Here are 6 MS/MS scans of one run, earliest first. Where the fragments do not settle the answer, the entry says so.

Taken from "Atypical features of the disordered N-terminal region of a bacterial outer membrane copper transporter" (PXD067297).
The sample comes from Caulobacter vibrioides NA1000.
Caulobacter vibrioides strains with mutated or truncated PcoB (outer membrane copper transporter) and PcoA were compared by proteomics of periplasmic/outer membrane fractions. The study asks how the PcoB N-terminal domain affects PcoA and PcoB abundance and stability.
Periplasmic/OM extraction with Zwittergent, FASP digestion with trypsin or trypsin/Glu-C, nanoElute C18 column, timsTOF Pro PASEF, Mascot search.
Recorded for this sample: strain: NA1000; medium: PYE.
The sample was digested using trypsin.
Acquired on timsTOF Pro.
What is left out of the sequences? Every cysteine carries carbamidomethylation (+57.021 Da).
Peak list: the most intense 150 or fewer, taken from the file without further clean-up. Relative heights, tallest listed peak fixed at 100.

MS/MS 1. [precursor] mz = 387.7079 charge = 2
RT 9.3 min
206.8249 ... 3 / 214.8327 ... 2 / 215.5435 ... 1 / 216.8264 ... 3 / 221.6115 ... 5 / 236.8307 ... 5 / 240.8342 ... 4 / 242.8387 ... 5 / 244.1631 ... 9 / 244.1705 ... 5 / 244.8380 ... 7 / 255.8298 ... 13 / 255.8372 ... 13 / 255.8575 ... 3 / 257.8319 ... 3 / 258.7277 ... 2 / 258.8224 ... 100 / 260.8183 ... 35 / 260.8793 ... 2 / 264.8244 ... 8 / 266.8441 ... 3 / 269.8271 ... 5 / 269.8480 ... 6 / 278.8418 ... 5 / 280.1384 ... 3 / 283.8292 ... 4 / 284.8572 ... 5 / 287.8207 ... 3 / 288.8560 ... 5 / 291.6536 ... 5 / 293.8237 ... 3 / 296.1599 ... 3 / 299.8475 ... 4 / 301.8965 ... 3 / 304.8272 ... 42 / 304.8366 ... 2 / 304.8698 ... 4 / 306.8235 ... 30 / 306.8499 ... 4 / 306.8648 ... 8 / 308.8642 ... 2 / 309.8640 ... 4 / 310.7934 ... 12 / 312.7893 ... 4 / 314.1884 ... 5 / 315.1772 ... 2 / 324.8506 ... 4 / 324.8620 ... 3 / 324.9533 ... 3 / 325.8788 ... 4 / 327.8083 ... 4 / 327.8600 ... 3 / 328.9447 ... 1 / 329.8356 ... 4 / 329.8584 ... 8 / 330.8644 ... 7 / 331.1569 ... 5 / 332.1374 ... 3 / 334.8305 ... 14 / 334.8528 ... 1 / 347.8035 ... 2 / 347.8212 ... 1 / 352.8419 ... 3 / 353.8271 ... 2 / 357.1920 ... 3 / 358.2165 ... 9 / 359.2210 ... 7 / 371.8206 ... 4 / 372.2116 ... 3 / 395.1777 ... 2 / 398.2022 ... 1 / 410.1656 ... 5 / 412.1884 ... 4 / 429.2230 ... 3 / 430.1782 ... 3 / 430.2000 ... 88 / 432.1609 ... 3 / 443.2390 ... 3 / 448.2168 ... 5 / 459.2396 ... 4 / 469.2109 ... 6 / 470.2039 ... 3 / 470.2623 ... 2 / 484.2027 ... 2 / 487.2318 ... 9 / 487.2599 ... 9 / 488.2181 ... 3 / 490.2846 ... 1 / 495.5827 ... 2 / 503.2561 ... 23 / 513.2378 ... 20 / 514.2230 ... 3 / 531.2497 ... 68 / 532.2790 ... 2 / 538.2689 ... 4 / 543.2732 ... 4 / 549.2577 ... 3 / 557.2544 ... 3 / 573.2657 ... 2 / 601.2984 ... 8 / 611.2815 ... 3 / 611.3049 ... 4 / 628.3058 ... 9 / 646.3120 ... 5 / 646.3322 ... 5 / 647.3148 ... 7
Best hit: not identified

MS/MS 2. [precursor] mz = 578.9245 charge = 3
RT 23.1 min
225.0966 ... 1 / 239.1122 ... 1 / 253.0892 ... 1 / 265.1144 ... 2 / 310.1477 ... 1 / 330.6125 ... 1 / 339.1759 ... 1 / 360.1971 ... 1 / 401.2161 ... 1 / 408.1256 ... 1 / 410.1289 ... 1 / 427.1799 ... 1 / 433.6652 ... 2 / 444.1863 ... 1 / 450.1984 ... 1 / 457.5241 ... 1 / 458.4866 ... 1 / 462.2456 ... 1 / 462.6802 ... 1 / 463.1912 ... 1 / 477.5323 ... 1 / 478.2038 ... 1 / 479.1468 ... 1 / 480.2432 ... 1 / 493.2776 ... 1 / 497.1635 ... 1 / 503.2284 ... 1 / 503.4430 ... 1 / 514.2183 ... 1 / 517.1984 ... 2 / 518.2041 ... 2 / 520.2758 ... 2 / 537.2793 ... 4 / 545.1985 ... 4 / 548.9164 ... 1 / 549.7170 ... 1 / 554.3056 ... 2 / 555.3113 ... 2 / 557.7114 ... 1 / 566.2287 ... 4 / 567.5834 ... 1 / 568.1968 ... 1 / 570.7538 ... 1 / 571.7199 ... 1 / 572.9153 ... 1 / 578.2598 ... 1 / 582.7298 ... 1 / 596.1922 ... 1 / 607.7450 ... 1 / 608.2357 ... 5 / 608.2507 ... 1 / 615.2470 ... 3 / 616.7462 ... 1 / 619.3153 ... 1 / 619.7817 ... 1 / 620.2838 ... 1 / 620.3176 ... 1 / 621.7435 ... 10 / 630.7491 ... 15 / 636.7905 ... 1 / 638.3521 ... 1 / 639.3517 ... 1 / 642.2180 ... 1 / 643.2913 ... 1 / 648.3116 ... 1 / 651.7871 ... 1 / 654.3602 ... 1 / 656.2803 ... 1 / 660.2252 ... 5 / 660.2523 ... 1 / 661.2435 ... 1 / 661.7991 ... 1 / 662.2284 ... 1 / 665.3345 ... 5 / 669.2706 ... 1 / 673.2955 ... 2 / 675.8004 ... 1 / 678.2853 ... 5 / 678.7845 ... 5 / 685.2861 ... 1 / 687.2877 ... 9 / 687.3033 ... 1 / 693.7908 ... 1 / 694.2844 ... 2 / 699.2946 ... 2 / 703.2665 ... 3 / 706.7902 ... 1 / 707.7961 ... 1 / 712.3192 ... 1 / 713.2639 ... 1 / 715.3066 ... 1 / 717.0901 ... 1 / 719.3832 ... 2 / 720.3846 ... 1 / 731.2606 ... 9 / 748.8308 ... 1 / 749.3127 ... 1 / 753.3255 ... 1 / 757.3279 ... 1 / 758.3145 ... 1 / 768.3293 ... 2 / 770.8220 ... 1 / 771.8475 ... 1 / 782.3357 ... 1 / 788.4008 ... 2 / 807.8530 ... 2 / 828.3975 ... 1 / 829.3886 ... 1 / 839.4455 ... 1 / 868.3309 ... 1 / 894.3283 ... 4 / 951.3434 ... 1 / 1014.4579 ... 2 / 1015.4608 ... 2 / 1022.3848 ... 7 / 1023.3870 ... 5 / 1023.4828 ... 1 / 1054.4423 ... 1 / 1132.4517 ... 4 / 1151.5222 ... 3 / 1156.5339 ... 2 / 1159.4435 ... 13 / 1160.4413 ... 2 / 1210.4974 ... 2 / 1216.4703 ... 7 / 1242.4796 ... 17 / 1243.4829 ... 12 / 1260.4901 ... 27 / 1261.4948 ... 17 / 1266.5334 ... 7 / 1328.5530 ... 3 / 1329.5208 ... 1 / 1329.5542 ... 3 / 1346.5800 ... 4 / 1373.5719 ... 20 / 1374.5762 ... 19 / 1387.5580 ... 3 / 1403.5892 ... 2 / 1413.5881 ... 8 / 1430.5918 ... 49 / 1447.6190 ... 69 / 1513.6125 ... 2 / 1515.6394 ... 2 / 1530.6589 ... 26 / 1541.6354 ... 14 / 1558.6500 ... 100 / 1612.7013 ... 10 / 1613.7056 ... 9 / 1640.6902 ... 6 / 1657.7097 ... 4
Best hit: not identified

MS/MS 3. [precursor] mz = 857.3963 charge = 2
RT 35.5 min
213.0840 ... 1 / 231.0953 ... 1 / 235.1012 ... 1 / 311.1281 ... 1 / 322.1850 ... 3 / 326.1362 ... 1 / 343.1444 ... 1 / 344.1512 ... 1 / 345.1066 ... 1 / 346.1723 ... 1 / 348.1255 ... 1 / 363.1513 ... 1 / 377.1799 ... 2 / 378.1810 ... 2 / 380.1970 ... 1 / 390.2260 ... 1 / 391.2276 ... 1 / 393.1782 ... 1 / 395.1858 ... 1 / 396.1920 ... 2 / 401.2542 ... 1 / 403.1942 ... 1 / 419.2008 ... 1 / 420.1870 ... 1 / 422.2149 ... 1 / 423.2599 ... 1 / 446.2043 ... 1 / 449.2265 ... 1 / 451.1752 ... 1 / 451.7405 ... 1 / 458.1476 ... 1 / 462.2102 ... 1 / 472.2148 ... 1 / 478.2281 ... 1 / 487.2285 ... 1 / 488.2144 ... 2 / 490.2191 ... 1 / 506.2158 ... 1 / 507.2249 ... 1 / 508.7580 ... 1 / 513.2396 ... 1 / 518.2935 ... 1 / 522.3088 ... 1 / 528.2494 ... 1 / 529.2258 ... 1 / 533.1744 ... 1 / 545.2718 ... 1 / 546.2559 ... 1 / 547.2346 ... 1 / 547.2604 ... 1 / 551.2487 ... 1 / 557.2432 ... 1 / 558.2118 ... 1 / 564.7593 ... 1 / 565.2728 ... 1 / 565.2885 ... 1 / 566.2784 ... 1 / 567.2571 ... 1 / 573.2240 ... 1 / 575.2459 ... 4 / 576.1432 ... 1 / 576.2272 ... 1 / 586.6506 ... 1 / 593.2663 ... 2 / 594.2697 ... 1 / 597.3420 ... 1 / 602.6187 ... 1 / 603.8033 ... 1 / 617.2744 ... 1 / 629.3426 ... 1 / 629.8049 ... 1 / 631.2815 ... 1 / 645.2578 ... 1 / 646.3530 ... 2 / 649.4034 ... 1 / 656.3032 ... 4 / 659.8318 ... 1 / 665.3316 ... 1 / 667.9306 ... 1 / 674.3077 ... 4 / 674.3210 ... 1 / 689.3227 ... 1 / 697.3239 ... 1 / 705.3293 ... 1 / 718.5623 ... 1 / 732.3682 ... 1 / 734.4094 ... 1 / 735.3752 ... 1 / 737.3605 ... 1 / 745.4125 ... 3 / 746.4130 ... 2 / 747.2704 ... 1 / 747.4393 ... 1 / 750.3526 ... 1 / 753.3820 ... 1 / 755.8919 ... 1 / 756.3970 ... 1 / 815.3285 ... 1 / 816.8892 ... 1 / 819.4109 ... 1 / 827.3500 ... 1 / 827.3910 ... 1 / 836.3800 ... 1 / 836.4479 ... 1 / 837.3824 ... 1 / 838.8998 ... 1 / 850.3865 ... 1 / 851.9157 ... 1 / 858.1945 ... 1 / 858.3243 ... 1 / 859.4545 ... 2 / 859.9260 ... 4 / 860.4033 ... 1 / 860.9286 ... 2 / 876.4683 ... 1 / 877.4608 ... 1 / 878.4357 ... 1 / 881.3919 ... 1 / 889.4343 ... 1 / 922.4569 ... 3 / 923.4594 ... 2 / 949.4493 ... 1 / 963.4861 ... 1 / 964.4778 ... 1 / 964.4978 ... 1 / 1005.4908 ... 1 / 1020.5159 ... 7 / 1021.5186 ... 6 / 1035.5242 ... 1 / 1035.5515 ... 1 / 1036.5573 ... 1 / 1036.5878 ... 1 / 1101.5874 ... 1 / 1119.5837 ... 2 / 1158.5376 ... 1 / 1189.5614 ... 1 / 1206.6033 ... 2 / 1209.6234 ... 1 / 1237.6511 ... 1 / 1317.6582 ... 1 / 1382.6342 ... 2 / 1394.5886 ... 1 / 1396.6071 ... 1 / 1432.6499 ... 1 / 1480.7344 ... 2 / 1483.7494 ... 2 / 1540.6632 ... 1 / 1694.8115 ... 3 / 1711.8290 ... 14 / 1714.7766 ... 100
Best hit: unidentified

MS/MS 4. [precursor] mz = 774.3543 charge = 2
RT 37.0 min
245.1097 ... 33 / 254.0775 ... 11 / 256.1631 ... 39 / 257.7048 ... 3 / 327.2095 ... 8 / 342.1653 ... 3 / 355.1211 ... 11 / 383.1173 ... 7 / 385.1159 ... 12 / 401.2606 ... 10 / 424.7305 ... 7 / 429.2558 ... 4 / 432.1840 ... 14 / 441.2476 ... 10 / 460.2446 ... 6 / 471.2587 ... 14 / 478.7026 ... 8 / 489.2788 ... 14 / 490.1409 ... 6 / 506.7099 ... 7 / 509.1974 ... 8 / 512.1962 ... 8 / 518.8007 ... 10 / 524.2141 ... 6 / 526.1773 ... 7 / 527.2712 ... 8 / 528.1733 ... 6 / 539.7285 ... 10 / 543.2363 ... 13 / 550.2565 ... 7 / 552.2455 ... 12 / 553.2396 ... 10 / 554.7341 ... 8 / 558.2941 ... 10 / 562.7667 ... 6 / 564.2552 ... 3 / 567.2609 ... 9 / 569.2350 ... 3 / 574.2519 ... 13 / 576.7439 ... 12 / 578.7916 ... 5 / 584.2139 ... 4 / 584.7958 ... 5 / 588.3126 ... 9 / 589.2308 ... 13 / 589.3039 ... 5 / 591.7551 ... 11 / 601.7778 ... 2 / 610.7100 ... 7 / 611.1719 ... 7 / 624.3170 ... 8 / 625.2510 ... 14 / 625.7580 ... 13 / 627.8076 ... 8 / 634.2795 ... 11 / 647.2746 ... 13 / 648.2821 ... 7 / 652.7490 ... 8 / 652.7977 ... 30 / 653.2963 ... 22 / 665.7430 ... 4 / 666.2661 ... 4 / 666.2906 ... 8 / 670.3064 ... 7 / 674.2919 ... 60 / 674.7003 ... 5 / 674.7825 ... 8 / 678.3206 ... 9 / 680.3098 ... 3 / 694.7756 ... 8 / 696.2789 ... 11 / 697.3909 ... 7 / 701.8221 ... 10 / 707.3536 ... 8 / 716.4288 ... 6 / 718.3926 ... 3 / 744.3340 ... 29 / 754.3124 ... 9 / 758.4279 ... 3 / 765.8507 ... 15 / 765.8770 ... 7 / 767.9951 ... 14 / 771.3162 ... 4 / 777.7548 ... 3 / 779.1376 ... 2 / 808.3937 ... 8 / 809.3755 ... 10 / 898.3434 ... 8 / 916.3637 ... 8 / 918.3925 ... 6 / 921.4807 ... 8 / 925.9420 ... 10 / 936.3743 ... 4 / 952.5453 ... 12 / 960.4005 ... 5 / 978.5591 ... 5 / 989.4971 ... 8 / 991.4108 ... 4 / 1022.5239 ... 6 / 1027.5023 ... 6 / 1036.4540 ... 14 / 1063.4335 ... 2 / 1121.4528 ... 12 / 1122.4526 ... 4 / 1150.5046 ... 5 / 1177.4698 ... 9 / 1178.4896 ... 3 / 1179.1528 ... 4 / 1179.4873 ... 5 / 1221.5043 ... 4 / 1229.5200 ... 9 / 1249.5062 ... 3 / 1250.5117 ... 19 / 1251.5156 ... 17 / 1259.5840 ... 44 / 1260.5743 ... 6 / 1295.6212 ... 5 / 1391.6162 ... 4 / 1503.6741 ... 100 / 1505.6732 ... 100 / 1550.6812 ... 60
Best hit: none found

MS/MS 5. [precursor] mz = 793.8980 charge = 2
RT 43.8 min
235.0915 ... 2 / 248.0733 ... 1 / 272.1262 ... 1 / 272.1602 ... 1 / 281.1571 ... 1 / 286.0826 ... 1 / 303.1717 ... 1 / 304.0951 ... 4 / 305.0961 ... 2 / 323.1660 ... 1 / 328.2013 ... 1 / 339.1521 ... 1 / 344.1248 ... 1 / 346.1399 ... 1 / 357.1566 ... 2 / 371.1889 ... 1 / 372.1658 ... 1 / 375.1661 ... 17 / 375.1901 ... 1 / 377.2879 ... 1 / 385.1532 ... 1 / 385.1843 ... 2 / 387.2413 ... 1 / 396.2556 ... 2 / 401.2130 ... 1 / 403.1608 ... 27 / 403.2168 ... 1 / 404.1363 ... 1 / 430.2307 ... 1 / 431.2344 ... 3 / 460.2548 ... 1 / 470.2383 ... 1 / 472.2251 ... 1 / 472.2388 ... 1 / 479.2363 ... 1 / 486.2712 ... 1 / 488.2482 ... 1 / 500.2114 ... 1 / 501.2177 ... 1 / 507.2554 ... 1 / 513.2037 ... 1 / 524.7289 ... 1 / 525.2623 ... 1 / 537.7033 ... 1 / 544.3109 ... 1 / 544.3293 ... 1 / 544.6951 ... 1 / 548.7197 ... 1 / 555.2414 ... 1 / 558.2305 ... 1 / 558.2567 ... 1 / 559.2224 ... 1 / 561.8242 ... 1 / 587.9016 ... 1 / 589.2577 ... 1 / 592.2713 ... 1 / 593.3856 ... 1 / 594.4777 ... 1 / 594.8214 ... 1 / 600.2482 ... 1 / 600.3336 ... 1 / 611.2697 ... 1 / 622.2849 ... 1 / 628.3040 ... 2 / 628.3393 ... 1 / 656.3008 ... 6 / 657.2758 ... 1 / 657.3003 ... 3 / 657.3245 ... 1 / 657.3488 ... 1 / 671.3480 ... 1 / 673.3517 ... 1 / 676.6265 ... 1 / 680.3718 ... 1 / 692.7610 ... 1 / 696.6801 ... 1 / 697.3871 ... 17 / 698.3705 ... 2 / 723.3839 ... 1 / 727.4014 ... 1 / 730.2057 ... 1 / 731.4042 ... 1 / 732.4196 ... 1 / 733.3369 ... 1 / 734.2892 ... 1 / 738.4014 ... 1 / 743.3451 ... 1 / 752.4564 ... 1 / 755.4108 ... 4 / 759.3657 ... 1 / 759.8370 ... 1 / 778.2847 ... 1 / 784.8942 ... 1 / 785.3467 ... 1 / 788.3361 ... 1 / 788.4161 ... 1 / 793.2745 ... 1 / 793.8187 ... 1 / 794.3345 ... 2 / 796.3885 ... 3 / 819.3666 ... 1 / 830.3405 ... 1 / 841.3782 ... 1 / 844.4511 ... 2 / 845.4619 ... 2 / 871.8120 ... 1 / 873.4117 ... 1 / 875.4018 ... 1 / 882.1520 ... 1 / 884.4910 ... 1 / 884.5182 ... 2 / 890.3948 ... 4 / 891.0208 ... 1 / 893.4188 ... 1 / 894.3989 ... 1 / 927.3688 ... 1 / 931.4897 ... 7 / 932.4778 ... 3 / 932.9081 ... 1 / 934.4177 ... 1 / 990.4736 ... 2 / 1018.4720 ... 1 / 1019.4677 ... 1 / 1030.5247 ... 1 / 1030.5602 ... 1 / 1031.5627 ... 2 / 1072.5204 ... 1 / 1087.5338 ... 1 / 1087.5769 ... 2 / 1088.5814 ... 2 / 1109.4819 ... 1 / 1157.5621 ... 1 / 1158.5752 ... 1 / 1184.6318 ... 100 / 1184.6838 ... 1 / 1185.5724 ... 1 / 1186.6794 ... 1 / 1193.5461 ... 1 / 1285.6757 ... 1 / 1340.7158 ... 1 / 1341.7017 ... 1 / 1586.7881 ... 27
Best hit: unknown

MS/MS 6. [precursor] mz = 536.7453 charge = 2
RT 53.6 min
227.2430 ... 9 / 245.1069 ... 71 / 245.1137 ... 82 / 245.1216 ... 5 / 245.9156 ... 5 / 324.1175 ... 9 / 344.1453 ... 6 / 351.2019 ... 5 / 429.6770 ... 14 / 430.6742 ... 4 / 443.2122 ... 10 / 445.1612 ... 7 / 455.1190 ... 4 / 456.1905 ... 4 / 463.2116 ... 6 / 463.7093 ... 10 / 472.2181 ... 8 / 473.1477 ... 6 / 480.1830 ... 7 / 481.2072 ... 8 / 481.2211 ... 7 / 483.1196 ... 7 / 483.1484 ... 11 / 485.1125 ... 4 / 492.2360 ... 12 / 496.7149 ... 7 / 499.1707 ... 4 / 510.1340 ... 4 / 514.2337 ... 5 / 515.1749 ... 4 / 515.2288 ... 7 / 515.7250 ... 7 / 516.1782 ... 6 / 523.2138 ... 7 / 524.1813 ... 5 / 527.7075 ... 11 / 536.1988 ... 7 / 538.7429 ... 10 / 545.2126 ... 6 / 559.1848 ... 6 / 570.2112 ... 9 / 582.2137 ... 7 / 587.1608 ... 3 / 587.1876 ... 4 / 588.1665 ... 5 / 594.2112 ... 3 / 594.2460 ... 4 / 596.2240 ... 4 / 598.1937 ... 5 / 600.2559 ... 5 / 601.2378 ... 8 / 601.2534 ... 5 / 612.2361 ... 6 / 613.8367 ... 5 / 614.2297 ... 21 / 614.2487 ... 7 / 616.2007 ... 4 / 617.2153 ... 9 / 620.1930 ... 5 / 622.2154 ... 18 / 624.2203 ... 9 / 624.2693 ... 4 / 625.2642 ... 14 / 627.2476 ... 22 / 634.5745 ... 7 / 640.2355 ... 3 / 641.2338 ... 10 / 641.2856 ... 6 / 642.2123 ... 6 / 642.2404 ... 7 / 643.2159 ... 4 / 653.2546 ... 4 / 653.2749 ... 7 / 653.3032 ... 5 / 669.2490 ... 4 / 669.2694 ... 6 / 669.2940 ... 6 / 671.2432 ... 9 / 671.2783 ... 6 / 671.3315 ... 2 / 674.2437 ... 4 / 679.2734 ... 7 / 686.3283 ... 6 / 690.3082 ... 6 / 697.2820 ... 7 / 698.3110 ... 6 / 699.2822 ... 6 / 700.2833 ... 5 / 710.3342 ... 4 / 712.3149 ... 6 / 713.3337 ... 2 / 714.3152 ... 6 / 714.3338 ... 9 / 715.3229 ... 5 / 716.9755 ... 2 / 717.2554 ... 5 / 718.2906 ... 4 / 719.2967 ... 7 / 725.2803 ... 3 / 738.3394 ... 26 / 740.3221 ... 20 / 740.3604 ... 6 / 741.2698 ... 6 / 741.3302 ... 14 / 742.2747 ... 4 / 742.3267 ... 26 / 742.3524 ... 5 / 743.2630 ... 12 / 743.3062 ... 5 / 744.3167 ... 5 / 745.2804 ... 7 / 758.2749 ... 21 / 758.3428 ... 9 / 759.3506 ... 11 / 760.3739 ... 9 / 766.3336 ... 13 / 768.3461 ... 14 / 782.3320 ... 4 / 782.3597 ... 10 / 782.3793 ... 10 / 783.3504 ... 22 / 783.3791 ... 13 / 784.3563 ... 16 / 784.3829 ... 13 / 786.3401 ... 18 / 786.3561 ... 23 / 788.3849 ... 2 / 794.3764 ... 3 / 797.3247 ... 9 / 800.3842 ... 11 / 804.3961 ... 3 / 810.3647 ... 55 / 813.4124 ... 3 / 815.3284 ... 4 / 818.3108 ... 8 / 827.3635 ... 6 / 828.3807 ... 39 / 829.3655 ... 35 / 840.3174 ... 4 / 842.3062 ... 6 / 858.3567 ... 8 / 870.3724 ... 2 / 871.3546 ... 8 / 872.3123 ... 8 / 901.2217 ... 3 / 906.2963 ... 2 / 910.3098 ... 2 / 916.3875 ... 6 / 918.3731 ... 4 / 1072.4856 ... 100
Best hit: none found